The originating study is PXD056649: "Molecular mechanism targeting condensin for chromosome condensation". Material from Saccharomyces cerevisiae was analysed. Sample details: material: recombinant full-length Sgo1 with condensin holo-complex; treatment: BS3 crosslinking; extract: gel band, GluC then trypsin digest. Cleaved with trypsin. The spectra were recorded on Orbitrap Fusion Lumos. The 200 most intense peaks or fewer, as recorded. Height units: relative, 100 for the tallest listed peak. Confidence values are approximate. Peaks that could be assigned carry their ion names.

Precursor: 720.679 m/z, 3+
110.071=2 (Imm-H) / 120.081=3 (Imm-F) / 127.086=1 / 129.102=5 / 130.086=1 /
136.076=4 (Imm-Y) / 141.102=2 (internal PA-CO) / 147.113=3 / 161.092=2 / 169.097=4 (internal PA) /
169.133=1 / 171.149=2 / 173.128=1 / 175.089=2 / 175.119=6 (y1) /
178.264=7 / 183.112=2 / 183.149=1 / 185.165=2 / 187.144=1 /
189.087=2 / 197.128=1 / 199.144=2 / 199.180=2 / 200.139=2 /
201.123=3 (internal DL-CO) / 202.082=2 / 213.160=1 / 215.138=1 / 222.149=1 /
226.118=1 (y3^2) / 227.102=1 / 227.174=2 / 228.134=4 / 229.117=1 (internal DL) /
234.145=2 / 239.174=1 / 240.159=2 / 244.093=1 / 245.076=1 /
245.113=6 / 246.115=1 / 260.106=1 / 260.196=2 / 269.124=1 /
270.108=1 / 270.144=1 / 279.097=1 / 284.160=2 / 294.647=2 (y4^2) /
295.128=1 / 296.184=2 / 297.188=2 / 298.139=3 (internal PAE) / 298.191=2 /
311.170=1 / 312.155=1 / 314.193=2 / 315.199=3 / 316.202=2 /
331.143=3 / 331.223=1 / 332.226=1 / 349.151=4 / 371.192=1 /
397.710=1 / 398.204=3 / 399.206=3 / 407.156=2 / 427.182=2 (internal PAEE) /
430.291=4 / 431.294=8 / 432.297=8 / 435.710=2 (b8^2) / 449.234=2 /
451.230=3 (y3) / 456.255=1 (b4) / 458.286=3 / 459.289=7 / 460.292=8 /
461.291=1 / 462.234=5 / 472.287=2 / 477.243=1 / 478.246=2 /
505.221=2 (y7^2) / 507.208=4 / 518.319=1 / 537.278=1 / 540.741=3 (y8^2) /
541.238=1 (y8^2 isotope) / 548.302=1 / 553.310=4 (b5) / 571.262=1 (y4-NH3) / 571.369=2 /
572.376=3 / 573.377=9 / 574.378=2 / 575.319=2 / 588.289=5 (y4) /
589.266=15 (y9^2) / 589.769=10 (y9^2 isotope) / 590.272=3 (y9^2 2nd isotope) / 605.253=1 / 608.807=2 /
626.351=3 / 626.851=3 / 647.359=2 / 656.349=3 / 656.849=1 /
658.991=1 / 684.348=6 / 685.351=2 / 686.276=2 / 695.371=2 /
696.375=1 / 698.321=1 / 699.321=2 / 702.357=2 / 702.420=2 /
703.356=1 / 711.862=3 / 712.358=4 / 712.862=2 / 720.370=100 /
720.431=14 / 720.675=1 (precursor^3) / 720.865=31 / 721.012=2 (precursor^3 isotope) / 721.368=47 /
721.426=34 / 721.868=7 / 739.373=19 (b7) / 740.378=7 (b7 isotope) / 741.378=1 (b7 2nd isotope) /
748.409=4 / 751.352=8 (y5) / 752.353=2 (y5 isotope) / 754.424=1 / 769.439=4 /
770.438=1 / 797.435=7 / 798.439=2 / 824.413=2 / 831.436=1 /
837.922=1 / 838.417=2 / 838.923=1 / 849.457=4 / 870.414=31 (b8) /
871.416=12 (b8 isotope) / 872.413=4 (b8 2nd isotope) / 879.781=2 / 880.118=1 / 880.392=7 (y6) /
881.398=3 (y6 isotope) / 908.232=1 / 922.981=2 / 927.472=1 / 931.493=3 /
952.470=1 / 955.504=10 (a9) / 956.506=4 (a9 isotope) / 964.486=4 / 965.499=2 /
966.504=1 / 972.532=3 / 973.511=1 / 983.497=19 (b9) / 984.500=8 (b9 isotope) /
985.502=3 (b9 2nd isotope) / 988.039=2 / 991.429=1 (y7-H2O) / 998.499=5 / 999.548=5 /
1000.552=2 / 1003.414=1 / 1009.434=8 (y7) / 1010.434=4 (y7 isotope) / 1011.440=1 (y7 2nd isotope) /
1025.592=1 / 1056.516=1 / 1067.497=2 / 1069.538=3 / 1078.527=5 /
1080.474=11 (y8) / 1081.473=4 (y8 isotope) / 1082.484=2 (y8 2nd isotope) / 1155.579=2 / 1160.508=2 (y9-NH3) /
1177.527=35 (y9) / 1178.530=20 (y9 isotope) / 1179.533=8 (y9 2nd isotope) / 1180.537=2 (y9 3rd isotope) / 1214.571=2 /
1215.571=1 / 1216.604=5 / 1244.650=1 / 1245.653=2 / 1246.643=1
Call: ADLRPADMIPAEEYHFER (confidence 0.99)
Modifications: none
Monoisotopic mass: 2159.0106 Da
Explained intensity: 36%
Taxon: Saccharomyces cerevisiae
Measured neutral mass: 2159.015 Da